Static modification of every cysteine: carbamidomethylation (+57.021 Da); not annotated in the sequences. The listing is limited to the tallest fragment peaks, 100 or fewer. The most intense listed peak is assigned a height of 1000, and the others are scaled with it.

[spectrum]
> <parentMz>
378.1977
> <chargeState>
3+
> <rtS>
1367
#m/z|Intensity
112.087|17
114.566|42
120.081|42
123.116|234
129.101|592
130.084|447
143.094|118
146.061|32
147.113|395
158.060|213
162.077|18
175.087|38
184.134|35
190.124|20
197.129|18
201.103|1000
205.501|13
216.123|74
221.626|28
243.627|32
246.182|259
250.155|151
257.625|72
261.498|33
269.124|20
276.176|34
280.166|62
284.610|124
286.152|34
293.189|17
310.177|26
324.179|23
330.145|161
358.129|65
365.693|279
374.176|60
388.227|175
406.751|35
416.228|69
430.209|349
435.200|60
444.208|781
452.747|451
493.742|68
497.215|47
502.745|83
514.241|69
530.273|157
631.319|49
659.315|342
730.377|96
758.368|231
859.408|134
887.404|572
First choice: (ac)-WERPFEVK
Estimated probability: 90%
Mods: acetylation on the N-terminus
Elemental formula: C54H77N13O14
Calculated monoisotopic mass: 1131.5713 Da
Error: -0.0 ppm
Protein's organism: Homo sapiens
Order taken from the database: P4-F5
Matched peaks:
112.087,immonium R-NH3
120.081,immonium F
129.101,y1-H2O
147.113,y1
201.103,a1
246.182,y2
257.625,b3^2+
286.152,ER internal
310.177,y5^2+
330.145,a2
388.227,y6^2+
435.200,b6-H2O^2+
444.208,b6^2+
452.747,y7^2+
493.742,b7^2+
497.215,b3-NH3
514.241,b3
530.273,ERPF internal
758.368,b5
859.408,a6
887.404,b6

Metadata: Sample species: Homo sapiens. Experimental condition: material: amniotic fluid. The digestion used trypsin. Source instrument: Orbitrap Exploris 480.